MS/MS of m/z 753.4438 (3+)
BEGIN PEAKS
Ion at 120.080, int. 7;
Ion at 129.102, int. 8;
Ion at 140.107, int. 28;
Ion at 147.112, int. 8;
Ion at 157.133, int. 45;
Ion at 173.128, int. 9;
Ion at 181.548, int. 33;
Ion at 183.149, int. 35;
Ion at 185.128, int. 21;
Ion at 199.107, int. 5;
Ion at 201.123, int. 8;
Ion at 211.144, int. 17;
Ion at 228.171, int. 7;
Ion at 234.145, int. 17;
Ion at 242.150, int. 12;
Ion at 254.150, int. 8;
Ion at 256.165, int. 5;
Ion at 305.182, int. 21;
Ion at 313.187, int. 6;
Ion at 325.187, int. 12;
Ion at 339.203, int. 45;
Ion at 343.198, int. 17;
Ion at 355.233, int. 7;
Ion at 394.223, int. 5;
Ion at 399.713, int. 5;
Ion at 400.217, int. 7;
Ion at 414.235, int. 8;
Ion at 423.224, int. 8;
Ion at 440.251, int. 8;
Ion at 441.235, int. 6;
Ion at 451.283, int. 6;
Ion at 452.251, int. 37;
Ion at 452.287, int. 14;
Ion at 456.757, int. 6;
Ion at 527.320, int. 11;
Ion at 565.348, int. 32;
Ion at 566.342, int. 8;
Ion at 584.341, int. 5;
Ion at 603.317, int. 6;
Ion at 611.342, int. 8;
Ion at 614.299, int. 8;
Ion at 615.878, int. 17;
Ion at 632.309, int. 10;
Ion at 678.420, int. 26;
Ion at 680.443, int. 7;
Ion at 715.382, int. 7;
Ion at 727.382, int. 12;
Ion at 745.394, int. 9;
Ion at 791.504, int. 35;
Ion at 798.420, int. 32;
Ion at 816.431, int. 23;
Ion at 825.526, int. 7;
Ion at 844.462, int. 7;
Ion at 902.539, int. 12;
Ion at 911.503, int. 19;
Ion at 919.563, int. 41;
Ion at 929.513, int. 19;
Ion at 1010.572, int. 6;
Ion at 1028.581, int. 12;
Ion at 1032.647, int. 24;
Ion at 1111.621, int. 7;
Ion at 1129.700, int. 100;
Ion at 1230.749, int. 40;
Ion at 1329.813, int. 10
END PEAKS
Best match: AISAK[Propionyl]GMTLVTPLQLLLFASK
Probability: 0.90
Modified residues: propionylation on K5 | Elemental formula: C105H180N24O28S | Monoisotopic mass: 2257.3120 Da | Matched intensity: 83% | Cleavages seen: 17 of 20 | Order not shown by the fragments: A1-I2, S3-A4
Fragment matches:
120.080 → Imm-F
129.102 → y1-H2O+
147.112 → y1+
157.133 → a2+
173.128 → int. IS-CO
183.149 → int. PL-CO
185.128 → b2+
199.107 → int. TP
201.123 → int. IS
211.144 → int. PL
228.171 → int. AK[Propionyl]-CO
234.145 → y2+
242.150 → int. K[Propionyl]G
254.150 → b3-H2O+
256.165 → int. AK[Propionyl]
305.182 → y3+
313.187 → int. AK[Propionyl]G
325.187 → b4-H2O+
339.203 → int. PLQ
343.198 → b4+
355.233 → int. LQL
399.713 → b8-H2O++
400.217 → int. SAK[Propionyl]G
440.251 → int. TPLQ
451.283 → y8-H2O++
452.251 → y4+
452.287 → int. PLQL
527.320 → b5+
565.348 → y10++
584.341 → b6+
615.878 → y11++
678.420 → y6+
715.382 → b7+
791.504 → y7+
798.420 → b8-H2O+
816.431 → b8+
902.539 → y8-NH3+
911.503 → b9-H2O+
919.563 → y8+
929.513 → b9+
1010.572 → b10-H2O+
1028.581 → b10+
1032.647 → y9+
1111.621 → b11-H2O+
1129.700 → y10+
1230.749 → y11+
1329.813 → y12+

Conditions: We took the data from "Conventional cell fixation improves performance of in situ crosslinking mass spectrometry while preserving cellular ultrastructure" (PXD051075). The study's record names Escherichia coli and Homo sapiens. The sample: strain: A549; material: cells; treatment: 4% formaldehyde fixation; dose: 1 mM labeling reagent; time: 30 min labeling; medium: Ham's F-12K with 10% FBS. The digest was prepared with trypsin. For these measurements the instrument was Orbitrap Eclipse and fragmentation was done by HCD.